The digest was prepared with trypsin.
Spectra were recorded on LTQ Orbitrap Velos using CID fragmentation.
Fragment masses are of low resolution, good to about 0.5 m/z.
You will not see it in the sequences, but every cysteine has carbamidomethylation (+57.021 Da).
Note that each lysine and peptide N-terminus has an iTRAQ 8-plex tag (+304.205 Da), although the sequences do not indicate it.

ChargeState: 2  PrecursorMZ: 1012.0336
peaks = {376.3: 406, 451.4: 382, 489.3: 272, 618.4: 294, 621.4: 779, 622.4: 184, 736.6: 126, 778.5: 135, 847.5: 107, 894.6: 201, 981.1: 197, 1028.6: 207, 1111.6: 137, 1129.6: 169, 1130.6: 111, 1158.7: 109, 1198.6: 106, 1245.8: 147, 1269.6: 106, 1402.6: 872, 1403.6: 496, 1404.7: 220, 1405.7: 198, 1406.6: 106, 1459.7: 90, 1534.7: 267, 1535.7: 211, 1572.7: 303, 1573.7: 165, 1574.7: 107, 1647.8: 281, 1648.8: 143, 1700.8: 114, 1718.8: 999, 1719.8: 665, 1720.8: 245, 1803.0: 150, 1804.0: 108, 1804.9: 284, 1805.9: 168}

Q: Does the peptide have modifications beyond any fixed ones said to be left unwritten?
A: No modifications to list.

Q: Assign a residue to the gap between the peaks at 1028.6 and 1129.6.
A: The gap is 101.0, which matches threonine (T), residue mass 101.0.

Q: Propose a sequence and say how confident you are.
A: AIECSYTSADGLK
Conf.: firm

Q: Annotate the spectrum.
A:
mz,ion
451.4,y1
621.4,y3
736.6,y4
894.6,y6
1158.7,y8
1245.8,y9
1405.7,y10
1534.7,y11
1647.8,y12
376.3,b1
489.3,b2
618.4,b3
778.5,b4
1028.6,b6
1129.6,b7
1402.6,b10
1459.7,b11
1572.7,b12
847.5,b5-H2O
1111.6,b7-H2O
1198.6,b8-H2O
1269.6,b9-H2O
622.4,y3 M+1
1130.6,b7 M+1
1403.6,b10 M+1
1406.6,y10 M+1
1535.7,y11 M+1
1573.7,b12 M+1
1648.8,y12 M+1

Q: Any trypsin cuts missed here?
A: No missed sites.

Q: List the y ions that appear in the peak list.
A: y1, y3, y4, y6, y8, y9, y10, y11 and y12.

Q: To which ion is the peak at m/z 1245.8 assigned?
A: m/z 1245.8 is assigned as y9, that is, the last 9 residues (SYTSADGLK), charge 1+.